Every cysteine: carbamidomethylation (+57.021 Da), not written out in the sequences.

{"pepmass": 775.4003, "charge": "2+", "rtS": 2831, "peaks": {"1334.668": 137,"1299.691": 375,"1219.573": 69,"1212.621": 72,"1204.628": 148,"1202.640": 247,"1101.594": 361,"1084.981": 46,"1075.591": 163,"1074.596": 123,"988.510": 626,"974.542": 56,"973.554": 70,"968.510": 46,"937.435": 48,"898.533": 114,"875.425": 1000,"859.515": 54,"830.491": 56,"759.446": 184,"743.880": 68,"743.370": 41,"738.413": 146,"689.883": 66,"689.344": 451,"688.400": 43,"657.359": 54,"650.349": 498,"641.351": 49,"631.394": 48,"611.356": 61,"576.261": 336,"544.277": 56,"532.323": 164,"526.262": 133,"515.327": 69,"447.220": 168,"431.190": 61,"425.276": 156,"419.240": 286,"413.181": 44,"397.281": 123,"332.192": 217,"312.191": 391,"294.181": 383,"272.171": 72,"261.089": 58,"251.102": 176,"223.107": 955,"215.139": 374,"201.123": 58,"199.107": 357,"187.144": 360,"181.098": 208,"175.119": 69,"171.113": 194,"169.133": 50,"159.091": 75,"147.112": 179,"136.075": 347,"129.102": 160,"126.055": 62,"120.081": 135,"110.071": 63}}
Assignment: SYPTLLWIEDGQK (prob. 0.99)
PTMs: none; Molecular formula: C72H108N16O22; Calculated monoisotopic mass: 1548.7824 Da; Backbone bonds with an ion: 10 of 12; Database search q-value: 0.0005; Residues whose order the peaks leave open: S1-Y2, G11-Q12
Fragment assignments: 147.112: y1 +K; 332.192: y3 +GQ; 447.220: y4 +D; 576.261: y5 +E; 689.344: y6 +I; 875.425: y7 +W; 988.510: y8 +L; 1101.594: y9 +L; 1202.640: y10 +T; 1299.691: y11 +P; 650.349: y11^2; 251.102: b2 +SY; 974.542: b8; 129.102: y1-H2O; 431.190: b4-H2O; 544.277: b5-H2O; 657.359: b6-H2O; 223.107: a2; 171.113: int PT-CO; 181.098: int PT-H2O; 187.144: int TL-CO; 199.107: int PT; 215.139: int TL; 294.181: int PTL-H2O; 312.191: int PTL; 425.276: int PTLL; 611.356: int PTLLW; 136.075: imm. Y; 159.091: imm. W

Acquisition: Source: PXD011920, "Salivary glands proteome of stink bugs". Sample details: material: salivary glands (mature females); extract: soluble protein, trypsin digest. Cleaved with trypsin. The mass spectrometer was Q Exactive Plus.